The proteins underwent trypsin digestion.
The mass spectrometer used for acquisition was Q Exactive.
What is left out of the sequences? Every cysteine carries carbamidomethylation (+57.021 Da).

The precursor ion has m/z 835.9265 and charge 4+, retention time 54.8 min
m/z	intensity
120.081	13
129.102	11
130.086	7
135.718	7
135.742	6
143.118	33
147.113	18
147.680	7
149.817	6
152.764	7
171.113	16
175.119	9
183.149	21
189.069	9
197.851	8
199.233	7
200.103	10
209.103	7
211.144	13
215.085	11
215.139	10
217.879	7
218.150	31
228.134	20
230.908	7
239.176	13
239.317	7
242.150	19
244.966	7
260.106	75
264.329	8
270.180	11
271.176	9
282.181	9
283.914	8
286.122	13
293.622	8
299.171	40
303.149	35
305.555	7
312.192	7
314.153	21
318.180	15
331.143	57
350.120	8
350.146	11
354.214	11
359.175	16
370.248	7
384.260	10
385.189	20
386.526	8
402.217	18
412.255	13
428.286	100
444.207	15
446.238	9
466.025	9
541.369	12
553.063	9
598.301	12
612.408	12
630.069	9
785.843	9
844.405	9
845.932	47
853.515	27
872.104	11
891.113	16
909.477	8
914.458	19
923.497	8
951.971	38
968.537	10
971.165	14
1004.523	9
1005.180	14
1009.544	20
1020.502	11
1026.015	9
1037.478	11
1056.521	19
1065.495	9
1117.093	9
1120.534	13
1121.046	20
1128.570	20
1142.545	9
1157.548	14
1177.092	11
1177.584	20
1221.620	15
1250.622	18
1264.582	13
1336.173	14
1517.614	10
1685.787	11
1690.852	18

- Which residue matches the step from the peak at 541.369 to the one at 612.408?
  The spacing of 71.039 matches alanine (A), whose residue mass is 71.037.

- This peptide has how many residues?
  Number of residues: 33.

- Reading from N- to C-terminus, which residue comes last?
  K = lysine.

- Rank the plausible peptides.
  AGMAVGLAGLFIEAHPDPEHAKCDGPSALPLAK, probability 99%

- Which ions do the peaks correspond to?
  147.11 (y1) | 218.15 (y2) | 428.29 (y4) | 541.37 (y5) | 612.41 (y6) | 853.52 (y9) | 968.54 (y10) | 1128.57 (y11) | 1690.85 (y16) | 845.93 (y16++) | 951.97 (y18++) | 1020.50 (y19++) | 1120.53 (y21++) | 1177.09 (y22++) | 1250.62 (y23++) | 914.46 (y26+++) | 971.17 (y28+++) | 260.11 (b3) | 331.14 (b4) | 129.10 (y1-H2O) | 130.09 (y1-NH3) | 1264.58 (b25-NH3++) | 303.15 (a4) | 228.13 (internal AVG) | 242.15 (internal GLA) | 270.18 (internal VGL) | 282.18 (internal ALP) | 299.17 (internal GLAG) | 318.18 (internal GLF) | 350.15 (internal HPD) | 359.18 (internal GMAV) | 120.08 (imm(F)) | 1177.58 (y22++ M+1)

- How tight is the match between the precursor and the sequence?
  Calc. m/z 835.9259, error +0.7 ppm.

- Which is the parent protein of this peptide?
  2-dehydro-3-deoxyphosphooctonate aldolase (kdsA, Q8XDE7), residues 227 to 259.

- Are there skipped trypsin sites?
  The chain stayed uncut after K22, which makes 1.